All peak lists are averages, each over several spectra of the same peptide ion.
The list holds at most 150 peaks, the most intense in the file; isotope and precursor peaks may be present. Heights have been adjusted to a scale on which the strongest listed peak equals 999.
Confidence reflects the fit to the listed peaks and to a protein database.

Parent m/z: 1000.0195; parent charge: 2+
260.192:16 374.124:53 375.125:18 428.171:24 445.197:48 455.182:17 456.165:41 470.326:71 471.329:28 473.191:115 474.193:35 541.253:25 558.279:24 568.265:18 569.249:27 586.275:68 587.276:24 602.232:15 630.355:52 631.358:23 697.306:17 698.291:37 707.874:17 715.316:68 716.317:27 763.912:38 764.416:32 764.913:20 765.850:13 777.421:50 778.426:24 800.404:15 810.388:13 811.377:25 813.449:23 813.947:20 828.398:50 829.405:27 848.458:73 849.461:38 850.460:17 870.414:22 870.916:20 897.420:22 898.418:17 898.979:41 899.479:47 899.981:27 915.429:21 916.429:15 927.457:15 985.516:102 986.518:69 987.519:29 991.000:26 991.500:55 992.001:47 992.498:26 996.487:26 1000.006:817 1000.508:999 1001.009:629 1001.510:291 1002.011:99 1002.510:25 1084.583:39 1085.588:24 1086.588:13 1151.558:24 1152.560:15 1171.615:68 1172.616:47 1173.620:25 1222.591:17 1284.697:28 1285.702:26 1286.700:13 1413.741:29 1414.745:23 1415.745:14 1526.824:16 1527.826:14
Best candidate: SDGNVIELSVHAFC[Carbamidomethyl]PLLK
Posterior probability: 99%
Runners-up: none found
Chemical formula: C89H143N23O27S | Matched intensity: 96% | Backbone bonds with an ion: 13 of 17 | Stretches of unproven order: S1-D2, G3-N4, P15-L16, L17-K18
Peak annotations: y2 260.192, y4 470.326, y5 630.355, y6 777.421, y7 848.458, y8 985.516, y9 1084.583, y10 1171.615, y11 1284.697, y12 1413.741, y13 1526.824, y13++ 763.912, y14++ 813.449, y16++ 898.979, b4 374.124, b5 473.191, b6 586.275, b7 715.316, b8 828.398, b9 915.429, b11 1151.558, b12 1222.591, b16++ 870.414, b5-H2O 455.182, b5-NH3 456.165, b6-H2O 568.265, b6-NH3 569.249, b7-H2O 697.306, b7-NH3 698.291, b8-H2O 810.388, b8-NH3 811.377, b9-H2O 897.420, b10-H2O 996.487, a5 445.197, a6 558.279, a8 800.404, p-H2O++ 991.000, p-NH3++ 991.500, p++ 1000.006, b4 isotope 375.125, y4 isotope 471.329, b5 isotope 474.193, b6 isotope 587.276, y5 isotope 631.358, b7 isotope 716.317, y13++ isotope 764.416, y13++ 2nd isotope 764.913, y6 isotope 778.426, y14++ isotope 813.947, b8 isotope 829.405, y7 isotope 849.461, y7 2nd isotope 850.460, b16++ isotope 870.916, b9-H2O isotope 898.418, y16++ isotope 899.479, y16++ 2nd isotope 899.981, b9 isotope 916.429, y8 isotope 986.518, y8 2nd isotope 987.519, p-NH3++ isotope 992.001, p-NH3++ 2nd isotope 992.498, p++ isotope 1000.508, p++ 2nd isotope 1001.009, p++ 3rd isotope 1001.510, y9 isotope 1085.588, y9 2nd isotope 1086.588, b11 isotope 1152.560, y10 isotope 1172.616, y10 2nd isotope 1173.620, y11 isotope 1285.702, y11 2nd isotope 1286.700, y12 isotope 1414.745, y12 2nd isotope 1415.745, y13 isotope 1527.826

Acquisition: Source organism: Zea mays. The data were collected using CID fragmentation.